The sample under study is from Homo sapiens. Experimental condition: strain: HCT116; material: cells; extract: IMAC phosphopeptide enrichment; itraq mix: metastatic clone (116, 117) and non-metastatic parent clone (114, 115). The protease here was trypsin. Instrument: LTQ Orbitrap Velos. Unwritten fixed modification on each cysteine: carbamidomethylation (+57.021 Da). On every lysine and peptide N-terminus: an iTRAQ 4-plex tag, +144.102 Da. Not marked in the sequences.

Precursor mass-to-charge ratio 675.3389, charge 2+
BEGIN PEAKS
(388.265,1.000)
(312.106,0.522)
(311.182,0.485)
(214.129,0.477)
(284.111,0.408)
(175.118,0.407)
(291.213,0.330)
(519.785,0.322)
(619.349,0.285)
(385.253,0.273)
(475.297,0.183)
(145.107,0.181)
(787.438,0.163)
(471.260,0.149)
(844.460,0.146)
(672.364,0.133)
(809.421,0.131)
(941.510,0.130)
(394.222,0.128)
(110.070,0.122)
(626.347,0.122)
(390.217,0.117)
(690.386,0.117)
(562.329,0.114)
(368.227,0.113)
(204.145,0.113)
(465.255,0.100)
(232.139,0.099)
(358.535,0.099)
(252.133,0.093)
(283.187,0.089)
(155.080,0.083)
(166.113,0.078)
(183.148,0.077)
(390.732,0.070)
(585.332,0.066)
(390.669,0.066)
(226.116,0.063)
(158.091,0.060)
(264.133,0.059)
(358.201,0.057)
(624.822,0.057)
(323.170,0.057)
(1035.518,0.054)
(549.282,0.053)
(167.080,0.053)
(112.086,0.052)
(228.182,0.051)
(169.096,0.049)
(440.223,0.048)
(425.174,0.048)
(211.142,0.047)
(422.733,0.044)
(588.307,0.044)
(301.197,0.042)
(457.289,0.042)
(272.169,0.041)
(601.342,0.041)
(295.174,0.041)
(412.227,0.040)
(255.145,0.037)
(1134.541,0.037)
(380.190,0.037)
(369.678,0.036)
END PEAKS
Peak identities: 145.107 tag ion | 155.080 internal-PG | 169.096 internal-PA | 226.116 internal-GPA | 252.133 internal-PPG | 284.111 a1 | 291.213 y1 | 311.182 b2-H3PO4 | 312.106 b1 | 323.170 internal-PGPA | 380.190 internal-PGPAG | 388.265 y2 | 394.222 y7^2 | 422.733 y8^2 | 457.289 y3-H2O | 465.255 b4-H3PO4 | 471.260 y9^2 | 475.297 y3 | 519.785 y10^2 | 562.329 y4 | 601.342 y5-H2O | 619.349 y5 | 626.347 precursor-H3PO4^2 | 690.386 y6 | 787.438 y7 | 844.460 y8 | 941.510 y9
First choice: S(ph)PPGPAGSSPK
Probability: 0.99
PTMs: phosphorylation on S1
Error: +0.1 ppm
Share of listed intensity explained: 61%
Bond coverage: 10 of 10
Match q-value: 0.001
Source protein: Zinc finger protein 408 (ZNF408, Q9H9D4)
Location: 338-348
Precursor neutral mass: 1348.663 Da
Order not fixed by the main ion series: none